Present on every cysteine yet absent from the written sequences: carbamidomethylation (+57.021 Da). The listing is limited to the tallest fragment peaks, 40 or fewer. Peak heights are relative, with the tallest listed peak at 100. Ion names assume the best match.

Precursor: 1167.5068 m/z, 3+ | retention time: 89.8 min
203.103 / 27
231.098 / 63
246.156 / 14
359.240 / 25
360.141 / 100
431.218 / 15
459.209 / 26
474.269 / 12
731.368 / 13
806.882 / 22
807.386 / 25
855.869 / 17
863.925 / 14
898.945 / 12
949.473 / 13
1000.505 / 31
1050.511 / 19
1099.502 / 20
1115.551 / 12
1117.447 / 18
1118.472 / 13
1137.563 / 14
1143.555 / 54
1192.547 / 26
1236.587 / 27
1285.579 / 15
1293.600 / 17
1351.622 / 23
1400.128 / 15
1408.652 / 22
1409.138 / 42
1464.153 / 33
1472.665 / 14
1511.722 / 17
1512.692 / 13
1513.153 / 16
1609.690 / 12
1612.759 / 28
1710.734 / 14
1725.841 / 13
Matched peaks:
m/z 360.141: b3
m/z 231.098: b2
m/z 1143.555: y22-H3PO4²⁺
m/z 1000.505: y9-H3PO4
m/z 1612.759: y15-H3PO4
m/z 203.103: a2
m/z 1236.587: y23-H3PO4²⁺
m/z 1192.547: y22²⁺
m/z 459.209: b4
m/z 807.386: y15-H3PO4²⁺ iso1
m/z 359.240: y3
m/z 806.882: y15-H3PO4²⁺
m/z 1099.502: y20²⁺
m/z 1050.511: y20-H3PO4²⁺
m/z 1117.447: b9
m/z 1511.722: y14-H3PO4
m/z 1293.600: y24-H3PO4²⁺
m/z 855.869: y15²⁺
m/z 1513.153: y27-NH3²⁺
m/z 1285.579: y23²⁺
m/z 431.218: a4
m/z 1472.665: y27-H3PO4²⁺
m/z 246.156: y2
m/z 1710.734: y15
m/z 1137.563: y10-H3PO4
m/z 731.368: y6
m/z 949.473: y18-H3PO4²⁺
m/z 1725.841: y16-H3PO4
m/z 898.945: y17-H3PO4²⁺
m/z 474.269: y4
m/z 1609.690: y14
Possible identities:
* TEEVQDDNWGETTTAITGTSEHSIS(ph)QEDIAR (60%)
* TEEVQDDNWGETTTAITGTSEHS(ph)ISQEDIAR (40%)
Positional isomers that this scan does not fully resolve.
Observed mass: 3499.499 Da

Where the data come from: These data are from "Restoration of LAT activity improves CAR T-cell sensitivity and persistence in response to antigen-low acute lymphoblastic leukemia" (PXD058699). Source organism: Homo sapiens. Sample details: strain: Jurkat (CD22BBz CAR clone) co-incubated with NALM6; material: cells; time: 15 min co-incubation; extract: phosphopeptides (TiO2 and Fe-NTA enrichment); fraction: high pH fraction 11. The digest was prepared with trypsin. Precursors were fragmented using HCD; instrument: Q Exactive HF-X.